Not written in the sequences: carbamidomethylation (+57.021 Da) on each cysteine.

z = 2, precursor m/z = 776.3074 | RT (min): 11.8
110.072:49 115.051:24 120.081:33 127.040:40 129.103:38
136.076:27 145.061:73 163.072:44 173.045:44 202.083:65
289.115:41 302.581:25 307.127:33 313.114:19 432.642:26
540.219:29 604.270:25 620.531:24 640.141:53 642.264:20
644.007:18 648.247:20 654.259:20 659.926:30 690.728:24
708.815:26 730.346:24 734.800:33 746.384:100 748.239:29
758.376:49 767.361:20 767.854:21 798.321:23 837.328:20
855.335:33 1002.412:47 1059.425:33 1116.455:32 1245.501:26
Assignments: 163.072 y2 +GS; 307.127 y4 +SG; 115.051 b2 +GG; 202.083 b3 +S; 540.219 b7; 654.259 b9 +GG; 798.321 b11 +GS; 855.335 b12 +G; 1002.412 b13 +F; 1059.425 b14 +G; 1116.455 b15 +G; 1245.501 b16 +E; 145.061 y2-18; 289.115 y4-18; 837.328 b12-18; 110.072 imm H; 120.081 imm F
Likeliest peptide: GGSGGSHGGGSGFGGESGGS - confident, 99%
Formula: C59H86N22O28; Mass error: +1.3 ppm; Explained intensity: 46%; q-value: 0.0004; From protein: Keratin, type I cytoskeletal 9 (KRT9, P35527); Location: 580-599; Protein's organism: Homo sapiens; Measured neutral mass: 1550.600 Da

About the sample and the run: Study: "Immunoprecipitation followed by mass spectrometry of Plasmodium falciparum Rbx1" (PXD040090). Source organism: Plasmodium falciparum 3D7. Sample details: treatment: Myc-Trap immunoprecipitation; extract: anti-Myc immunoprecipitate eluate. Proteolysis was carried out with trypsin. Setup: Q Exactive HF, HCD.